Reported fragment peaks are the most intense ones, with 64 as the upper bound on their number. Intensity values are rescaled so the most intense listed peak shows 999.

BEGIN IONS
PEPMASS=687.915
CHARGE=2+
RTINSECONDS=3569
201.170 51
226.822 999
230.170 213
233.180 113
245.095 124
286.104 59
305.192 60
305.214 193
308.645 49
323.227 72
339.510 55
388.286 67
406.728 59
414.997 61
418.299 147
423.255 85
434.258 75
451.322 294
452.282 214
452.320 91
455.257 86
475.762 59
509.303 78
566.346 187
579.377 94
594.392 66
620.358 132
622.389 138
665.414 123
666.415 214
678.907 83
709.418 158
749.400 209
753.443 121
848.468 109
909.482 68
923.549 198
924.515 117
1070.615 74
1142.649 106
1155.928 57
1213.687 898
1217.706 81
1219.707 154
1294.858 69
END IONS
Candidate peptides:
1. [TMTpro]-FGLSSGAK[TMTpro]	firm
Chemical formula: C50[13C]14H105N11[15N]4O17
Calculated monoisotopic mass: 1373.8164 Da
Matched intensity: 29%
Backbone bonds with an ion: 6 of 7
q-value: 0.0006
Stretches of unproven order: G6-A7
Assigned peaks: y(1) (451.322), y(3) (579.377), y(4) (666.415), y(5) (753.443), y(7) (923.549), b(1) (452.282), b(2) (509.303), b(3) (622.389), b(4) (709.418), b(7) (924.515), a(3) (594.392), parent-H2O++ (678.907), whole tag (305.214)
Probably co-isolated: [TMTpro]-LSDEVTDSPM[Oxidation]VDK[TMTpro] [z=3] - y(2) (566.346), b(3) (620.358), y(3) (665.414), b(4) (749.400), b(5) (848.468)

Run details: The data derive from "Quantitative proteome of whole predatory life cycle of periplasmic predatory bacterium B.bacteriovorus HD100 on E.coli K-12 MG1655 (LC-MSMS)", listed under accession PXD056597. The sample under study is from Bdellovibrio bacteriovorus HD100. Sample conditions: strain: HD100 and K-12 MG1655; material: cell pellet; genotype: wild type; medium: Ca/HEPES buffer. Protein cleavage by trypsin. Acquired on Orbitrap Fusion Lumos.